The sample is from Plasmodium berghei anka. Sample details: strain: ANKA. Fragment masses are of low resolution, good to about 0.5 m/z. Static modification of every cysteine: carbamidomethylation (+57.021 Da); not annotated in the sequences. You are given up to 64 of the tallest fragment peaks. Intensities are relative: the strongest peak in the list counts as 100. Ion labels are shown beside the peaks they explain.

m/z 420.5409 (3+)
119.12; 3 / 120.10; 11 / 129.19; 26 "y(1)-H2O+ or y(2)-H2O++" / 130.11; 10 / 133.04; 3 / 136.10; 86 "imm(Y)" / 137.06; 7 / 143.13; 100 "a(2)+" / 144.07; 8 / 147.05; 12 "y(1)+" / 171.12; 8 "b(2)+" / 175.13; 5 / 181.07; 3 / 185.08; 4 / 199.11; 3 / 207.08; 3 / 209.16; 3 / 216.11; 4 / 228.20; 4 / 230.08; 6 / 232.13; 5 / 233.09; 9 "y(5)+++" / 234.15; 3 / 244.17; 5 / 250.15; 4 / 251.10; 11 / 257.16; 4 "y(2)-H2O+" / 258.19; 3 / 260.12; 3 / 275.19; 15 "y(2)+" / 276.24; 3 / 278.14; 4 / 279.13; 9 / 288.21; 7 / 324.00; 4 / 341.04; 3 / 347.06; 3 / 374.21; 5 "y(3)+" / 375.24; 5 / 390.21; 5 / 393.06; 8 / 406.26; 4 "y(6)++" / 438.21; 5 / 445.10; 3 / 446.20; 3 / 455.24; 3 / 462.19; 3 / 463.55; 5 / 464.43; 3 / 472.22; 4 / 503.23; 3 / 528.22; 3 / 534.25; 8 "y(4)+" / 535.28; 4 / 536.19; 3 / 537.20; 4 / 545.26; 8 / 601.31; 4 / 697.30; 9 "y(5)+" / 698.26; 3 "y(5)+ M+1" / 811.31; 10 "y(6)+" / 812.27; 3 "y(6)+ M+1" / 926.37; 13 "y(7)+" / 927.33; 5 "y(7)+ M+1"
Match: GIYDNYCVKK (prob. 99%)
Molecular formula: C56H86N14O17S | Calculated mass: 1258.6016 Da | Matched intensity: 59% | Stretches of unproven order: G1-I2